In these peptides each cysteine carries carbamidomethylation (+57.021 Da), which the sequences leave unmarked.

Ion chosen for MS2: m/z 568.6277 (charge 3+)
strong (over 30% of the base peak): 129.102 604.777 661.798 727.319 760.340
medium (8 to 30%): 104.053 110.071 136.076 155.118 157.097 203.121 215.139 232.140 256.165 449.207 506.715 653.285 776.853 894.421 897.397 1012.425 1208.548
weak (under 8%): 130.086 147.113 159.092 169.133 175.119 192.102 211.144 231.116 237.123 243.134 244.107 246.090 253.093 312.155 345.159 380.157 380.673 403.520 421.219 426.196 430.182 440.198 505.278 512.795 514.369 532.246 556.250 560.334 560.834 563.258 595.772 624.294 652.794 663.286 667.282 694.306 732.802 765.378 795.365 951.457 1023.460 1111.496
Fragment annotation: 129.102 y1-18; 130.086 y1-17; 136.076 immonium Y; 147.113 y1; 159.092 immonium W; 237.123 a2; 694.306 b5
Peptide call: YTWKDGKEYTATLK (prob. 60%) or something unlisted (prob. 40%)
Neutral mass: 1702.861 Da

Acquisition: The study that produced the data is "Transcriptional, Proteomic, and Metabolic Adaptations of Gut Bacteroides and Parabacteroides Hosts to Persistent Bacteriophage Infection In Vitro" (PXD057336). Digestion was done with trypsin. Fragmentation: HCD; instrument: Orbitrap Exploris 480.